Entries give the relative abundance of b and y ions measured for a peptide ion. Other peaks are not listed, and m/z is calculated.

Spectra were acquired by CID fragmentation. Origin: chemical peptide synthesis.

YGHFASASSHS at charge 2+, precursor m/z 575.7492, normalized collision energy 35
m/z 465.707 I 999 label y9++
m/z 793.348 I 421 label y8
m/z 646.279 I 398 label y7
m/z 523.228 I 339 label b10++
m/z 358.151 I 203 label b3
m/z 505.219 I 182 label b4
m/z 494.218 I 120 label y10++
m/z 488.210 I 81 label y5
m/z 908.390 I 59 label b9
m/z 734.326 I 55 label b7
m/z 417.173 I 53 label y4
m/z 243.109 I 49 label y2
m/z 663.289 I 40 label b6
m/z 821.358 I 38 label b8
m/z 330.141 I 34 label y3
m/z 930.406 I 12 label y9
m/z 987.428 I 4 label y10
m/z 411.182 I 4 label b8++
m/z 221.092 I 3 label b2
m/z 332.148 I 2 label b6++
m/z 1045.449 I 1 label b10
m/z 397.177 I 1 label y8++
m/z 288.125 I 1 label y6++

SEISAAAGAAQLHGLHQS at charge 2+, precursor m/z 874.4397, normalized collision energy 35
m/z 1118.570 I 999 label y11
m/z 821.918 I 958 label b17++
m/z 1189.607 I 700 label y12
m/z 990.512 I 599 label y9
m/z 766.402 I 487 label y16++
m/z 1207.607 I 443 label b13
m/z 678.332 I 433 label y6
m/z 541.273 I 428 label y5
m/z 758.368 I 409 label b9
m/z 757.889 I 335 label b16++
m/z 1260.644 I 328 label y13
m/z 709.860 I 325 label y15++
m/z 1377.712 I 320 label b15
m/z 791.416 I 287 label y7
m/z 1061.549 I 284 label y10
m/z 829.405 I 204 label b10
m/z 919.474 I 202 label y8
m/z 371.167 I 175 label y3
m/z 630.826 I 169 label y13++
m/z 830.924 I 144 label y17++
m/z 1070.548 I 135 label b12
m/z 666.344 I 118 label y14++
m/z 1514.771 I 107 label b16
m/z 957.464 I 96 label b11
m/z 559.272 I 96 label b6
m/z 559.789 I 96 label y11++
m/z 1331.682 I 92 label y14
m/z 1418.714 I 79 label y15
m/z 595.307 I 76 label y12++
m/z 687.331 I 73 label b8
m/z 488.235 I 51 label b5
m/z 1264.628 I 50 label b14
m/z 330.166 I 42 label b3
m/z 417.198 I 30 label b4
m/z 484.251 I 26 label y4
m/z 531.278 I 24 label y10++
m/z 495.759 I 20 label y9++
m/z 689.360 I 18 label b15++
m/z 1531.798 I 8 label y16
m/z 604.307 I 6 label b13++

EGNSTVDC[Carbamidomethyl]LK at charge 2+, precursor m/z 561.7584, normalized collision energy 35
m/z 535.254 I 999 label y4
m/z 634.323 I 380 label y5
m/z 735.371 I 213 label y6
m/z 420.228 I 95 label y3
m/z 822.403 I 85 label y7
m/z 703.289 I 28 label b7
m/z 468.726 I 26 label y8++
m/z 260.197 I 25 label y2
m/z 489.194 I 23 label b5
m/z 301.114 I 18 label b3
m/z 388.146 I 18 label b4
m/z 588.262 I 14 label b6
m/z 936.445 I 14 label y8
m/z 976.404 I 13 label b9
m/z 863.320 I 8 label b8
m/z 497.237 I 6 label y9++
m/z 993.467 I 4 label y9
m/z 187.071 I 4 label b2
m/z 411.705 I 4 label y7++
m/z 368.189 I 1 label y6++

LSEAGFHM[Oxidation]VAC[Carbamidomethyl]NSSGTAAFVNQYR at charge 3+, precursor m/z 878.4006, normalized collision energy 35
m/z 868.872 I 999 label b17++
m/z 826.421 I 687 label y6
m/z 897.458 I 524 label y7
m/z 968.495 I 419 label y8
m/z 580.284 I 390 label y4
m/z 833.353 I 333 label b16++
m/z 1148.510 I 325 label b22++
m/z 679.352 I 324 label y5
m/z 1027.459 I 323 label b20++
m/z 977.925 I 276 label b19++
m/z 904.391 I 215 label b18++
m/z 1126.564 I 196 label y10
m/z 1230.041 I 191 label b23++
m/z 710.803 I 187 label b13++
m/z 1069.542 I 157 label y9
m/z 1213.596 I 140 label y11
m/z 1084.480 I 135 label b21++
m/z 1059.493 I 132 label b10
m/z 754.319 I 122 label b14++
m/z 667.287 I 114 label b12++
m/z 782.830 I 114 label b15++
m/z 1152.518 I 108 label y21++
m/z 707.839 I 99 label y13++
m/z 338.182 I 98 label y2
m/z 1088.489 I 81 label y19++
m/z 742.352 I 74 label b7
m/z 988.456 I 73 label b9
m/z 466.241 I 70 label y3
m/z 610.265 I 69 label b11++
m/z 607.302 I 60 label y11++
m/z 1219.523 I 60 label b11
m/z 1300.628 I 60 label y12
m/z 605.293 I 60 label b6
m/z 823.373 I 59 label y15++
m/z 458.225 I 48 label b5
m/z 1333.566 I 48 label b12
m/z 1414.671 I 46 label y13
m/z 946.425 I 45 label y17++
m/z 889.387 I 43 label b8
m/z 484.751 I 42 label y8++
m/z 535.275 I 40 label y9++
m/z 1420.598 I 38 label b13
m/z 445.197 I 33 label b8++
m/z 1116.999 I 31 label y20++
m/z 401.203 I 24 label b4
m/z 330.166 I 23 label b3
m/z 449.233 I 22 label y7++
m/z 1014.954 I 22 label y18++
m/z 1564.652 I 21 label b15
m/z 1507.630 I 19 label b14
m/z 530.250 I 17 label b10++
m/z 340.180 I 16 label y5++
m/z 1260.555 I 12 label y23++
m/z 1736.737 I 6 label b17
m/z 1645.739 I 2 label y15
m/z 1574.702 I 2 label y14
m/z 1954.842 I 2 label b19

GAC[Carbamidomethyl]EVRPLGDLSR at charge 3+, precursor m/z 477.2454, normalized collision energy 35
m/z 651.335 I 999 label y11++
m/z 571.320 I 564 label y10++
m/z 457.264 I 367 label y8++
m/z 506.799 I 335 label y9++
m/z 337.158 I 176 label b6++
m/z 757.420 I 131 label y7
m/z 289.096 I 114 label b3
m/z 379.214 I 86 label y7++
m/z 442.226 I 83 label b8++
m/z 418.139 I 64 label b4
m/z 547.283 I 56 label y5
m/z 517.208 I 54 label b5
m/z 673.309 I 45 label b6
m/z 385.684 I 23 label b7++
m/z 375.235 I 21 label y3
m/z 490.262 I 17 label y4
m/z 528.251 I 12 label b10++
m/z 262.151 I 10 label y2
m/z 660.367 I 9 label y6
m/z 584.793 I 8 label b11++
m/z 175.119 I 3 label y1
m/z 274.145 I 3 label y5++
m/z 245.635 I 3 label y4++
m/z 770.361 I 2 label b7
m/z 883.445 I 1 label b8
m/z 940.467 I 1 label b9
m/z 686.854 I 1 label y12++
m/z 188.121 I 1 label y3++
m/z 913.521 I 1 label y8

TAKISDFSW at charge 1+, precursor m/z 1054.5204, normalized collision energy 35
m/z 763.398 I 999 label b7
m/z 850.430 I 994 label b8
m/z 882.436 I 554 label y7
m/z 616.330 I 521 label b6
m/z 414.271 I 319 label b4
m/z 501.303 I 130 label b5
m/z 754.341 I 117 label y6
m/z 641.257 I 28 label y5
m/z 953.473 I 27 label y8
m/z 554.225 I 20 label y4
m/z 301.187 I 19 label b3
m/z 439.198 I 15 label y3
m/z 292.129 I 1 label y2

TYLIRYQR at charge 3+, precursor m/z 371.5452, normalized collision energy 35
m/z 424.759 I 999 label y6++
m/z 265.118 I 124 label b2
m/z 506.290 I 114 label y7++
m/z 311.675 I 12 label y4++
m/z 466.241 I 8 label y3
m/z 378.202 I 5 label b3
m/z 175.119 I 4 label y1
m/z 303.178 I 3 label y2
m/z 324.197 I 3 label b5++
m/z 368.217 I 2 label y5++
m/z 491.286 I 1 label b4
m/z 469.758 I 1 label b7++
m/z 647.388 I 1 label b5
m/z 152.092 I 1 label y2++
m/z 938.509 I 1 label b7

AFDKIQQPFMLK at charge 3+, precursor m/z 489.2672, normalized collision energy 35
m/z 624.344 I 999 label y10++
m/z 635.359 I 194 label y5
m/z 697.879 I 175 label y11++
m/z 219.113 I 107 label b2
m/z 416.222 I 68 label b7++
m/z 318.183 I 50 label y5++
m/z 566.831 I 35 label y9++
m/z 703.377 I 33 label b6
m/z 763.417 I 29 label y6
m/z 831.436 I 23 label b7
m/z 538.282 I 18 label b9++
m/z 538.306 I 18 label y4
m/z 334.140 I 14 label b3
m/z 446.241 I 11 label y7++
m/z 352.192 I 11 label b6++
m/z 660.344 I 11 label b11++
m/z 391.237 I 9 label y3
m/z 462.235 I 9 label b4
m/z 603.802 I 8 label b10++
m/z 575.319 I 8 label b5
m/z 464.748 I 8 label b8++
m/z 260.197 I 5 label y2
m/z 147.113 I 5 label y1
m/z 382.212 I 4 label y6++
m/z 1004.560 I 3 label y8
m/z 269.657 I 2 label y4++
m/z 891.476 I 2 label y7
m/z 288.163 I 2 label b5++
m/z 1206.598 I 1 label b10

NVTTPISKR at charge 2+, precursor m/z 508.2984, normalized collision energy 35
m/z 802.478 I 999 label y7
m/z 600.383 I 697 label y5
m/z 401.743 I 533 label y7++
m/z 701.430 I 327 label y6
m/z 214.119 I 268 label b2
m/z 300.695 I 158 label y5++
m/z 451.277 I 155 label y8++
m/z 315.166 I 59 label b3
m/z 390.246 I 47 label y3
m/z 175.119 I 39 label y1
m/z 351.219 I 24 label y6++
m/z 416.214 I 16 label b4
m/z 503.330 I 13 label y4
m/z 303.214 I 11 label y2
m/z 626.351 I 10 label b6
m/z 841.478 I 5 label b8
m/z 901.547 I 5 label y8
m/z 713.383 I 2 label b7
m/z 513.267 I 2 label b5
m/z 252.169 I 2 label y4++
m/z 421.243 I 1 label b8++